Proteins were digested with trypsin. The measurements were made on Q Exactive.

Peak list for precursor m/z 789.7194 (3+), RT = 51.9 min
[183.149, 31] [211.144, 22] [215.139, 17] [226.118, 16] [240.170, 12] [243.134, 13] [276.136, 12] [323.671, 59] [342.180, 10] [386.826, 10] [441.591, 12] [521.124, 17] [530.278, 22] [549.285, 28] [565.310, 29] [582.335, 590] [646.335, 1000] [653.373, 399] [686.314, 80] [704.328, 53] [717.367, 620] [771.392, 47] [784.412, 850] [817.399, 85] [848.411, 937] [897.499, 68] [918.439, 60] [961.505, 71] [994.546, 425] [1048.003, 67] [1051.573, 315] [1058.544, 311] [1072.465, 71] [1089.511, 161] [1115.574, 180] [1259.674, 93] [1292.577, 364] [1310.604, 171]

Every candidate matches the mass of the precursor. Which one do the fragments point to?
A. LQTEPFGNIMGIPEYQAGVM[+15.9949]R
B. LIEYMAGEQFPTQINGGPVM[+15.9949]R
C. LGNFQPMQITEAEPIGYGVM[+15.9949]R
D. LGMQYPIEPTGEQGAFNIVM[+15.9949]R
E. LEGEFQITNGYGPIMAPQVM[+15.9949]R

Candidate E, LEGEFQITNGYGPIMAPQVM[+15.9949]R. b and y ions matched in the spectrum: 1 for A, 0 for B, 0 for C, 0 for D and 13 for E.

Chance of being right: 99%
Fragment annotation:
- 183.149: int PI-CO
- 211.144: int PI
- 215.139: a2
- 226.118: int PQ
- 243.134: b2
- 276.136: int FQ
- 323.671: y5 2+
- 549.285: y4
- 582.335: y5-CH4SO
- 646.335: y5
- 653.373: y6-CH4SO
- 686.314: b6-H2O
- 704.328: b6
- 717.367: y6
- 784.412: y7-CH4SO
- 817.399: b7
- 848.411: y7
- 897.499: y8-CH4SO
- 918.439: b8
- 961.505: y8
- 994.546: y9-CH4SO
- 1051.573: y10-CH4SO
- 1058.544: y9
- 1089.511: b10
- 1115.574: y10
- 1292.577: b12-NH3